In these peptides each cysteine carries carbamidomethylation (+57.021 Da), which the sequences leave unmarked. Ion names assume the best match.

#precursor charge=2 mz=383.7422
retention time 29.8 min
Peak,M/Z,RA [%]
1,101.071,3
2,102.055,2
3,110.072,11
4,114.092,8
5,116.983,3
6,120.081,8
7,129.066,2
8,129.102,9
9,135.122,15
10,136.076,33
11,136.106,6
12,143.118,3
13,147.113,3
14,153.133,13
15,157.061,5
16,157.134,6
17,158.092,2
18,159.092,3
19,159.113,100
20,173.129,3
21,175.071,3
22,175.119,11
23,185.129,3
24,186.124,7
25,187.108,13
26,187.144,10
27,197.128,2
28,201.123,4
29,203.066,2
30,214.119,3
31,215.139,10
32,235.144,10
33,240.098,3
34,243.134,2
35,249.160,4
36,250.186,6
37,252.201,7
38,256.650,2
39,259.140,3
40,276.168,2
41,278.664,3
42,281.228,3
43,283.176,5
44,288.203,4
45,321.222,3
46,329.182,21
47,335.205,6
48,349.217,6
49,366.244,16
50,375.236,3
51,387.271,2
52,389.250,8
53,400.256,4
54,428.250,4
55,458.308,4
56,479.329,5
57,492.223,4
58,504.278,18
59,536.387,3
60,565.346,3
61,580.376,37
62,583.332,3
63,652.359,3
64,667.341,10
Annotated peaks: 159.11 (a2); 580.38 (y5); 329.18 (int(TIN)); 366.24 (y3); 135.12 (y1-H2O); 187.11 (b2); 153.13 (y1); 252.20 (y2); 349.22 (y3-NH3); 136.11 (y1-NH3); 479.33 (y4); 428.25 (int(VTIN))
Ranking: {"SVTINVK[Label:13C(6)]": "99%"}
Modifications: a heavy SILAC label on K7
Error: +0.9 ppm
Backbone bonds with an ion: 5 of 6
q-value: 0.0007
Taxon: Mus musculus
Measured neutral mass: 765.470 Da

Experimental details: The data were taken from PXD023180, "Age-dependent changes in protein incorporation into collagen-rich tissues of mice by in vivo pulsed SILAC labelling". Sample from Mus musculus. The sample: treatment: pulsed SILAC heavy lysine diet. Protease used: trypsin. Fragment ions were generated by HCD.